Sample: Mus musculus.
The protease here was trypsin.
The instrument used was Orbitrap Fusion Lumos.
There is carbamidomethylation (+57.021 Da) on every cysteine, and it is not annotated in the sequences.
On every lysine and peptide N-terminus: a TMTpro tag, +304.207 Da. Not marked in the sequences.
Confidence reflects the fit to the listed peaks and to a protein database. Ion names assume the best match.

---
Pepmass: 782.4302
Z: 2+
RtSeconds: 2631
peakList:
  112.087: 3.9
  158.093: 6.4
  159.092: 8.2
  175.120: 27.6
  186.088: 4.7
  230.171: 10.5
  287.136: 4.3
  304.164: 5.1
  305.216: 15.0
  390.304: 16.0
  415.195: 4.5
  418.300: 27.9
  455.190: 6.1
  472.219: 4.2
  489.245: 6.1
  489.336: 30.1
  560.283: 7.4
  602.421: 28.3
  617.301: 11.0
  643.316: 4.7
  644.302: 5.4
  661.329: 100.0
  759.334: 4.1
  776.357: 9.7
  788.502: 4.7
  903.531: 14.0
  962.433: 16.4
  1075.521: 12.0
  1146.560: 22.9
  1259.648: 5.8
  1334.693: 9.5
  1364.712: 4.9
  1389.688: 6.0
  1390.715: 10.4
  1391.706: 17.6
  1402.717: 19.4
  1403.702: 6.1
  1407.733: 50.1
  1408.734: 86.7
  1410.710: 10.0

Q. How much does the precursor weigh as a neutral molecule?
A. 1562.846 Da [(m/z − 1.00728) × 2].

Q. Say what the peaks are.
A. 175.120 [y1] | 304.164 [y2] | 489.245 [y4] | 560.283 [y5] | 661.329 [y6] | 776.357 [y7] | 962.433 [y8] | 1075.521 [y9] | 1146.560 [y10] | 418.300 [b1] | 489.336 [b2] | 602.421 [b3] | 788.502 [b4] | 903.531 [b5] | 158.093 [y1-NH3] | 287.136 [y2-NH3] | 415.195 [y3-NH3] | 472.219 [y4-NH3] | 643.316 [y6-H2O] | 644.302 [y6-NH3] | 759.334 [y7-NH3] | 390.304 [a1] | 186.088 [int GQ] | 112.087 [immonium R-NH3] | 159.092 [immonium W] | 305.216 [intact tag]

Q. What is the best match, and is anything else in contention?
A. LAIWDTAGQER 99%

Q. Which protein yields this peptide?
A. Ras-related protein Rab-21 (Rab21, P35282), residues 68 to 78; number of other genes with the same peptide: 1.

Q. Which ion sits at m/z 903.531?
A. m/z 903.531 is b5: the first 5 residues (LAIWD), charge 1+.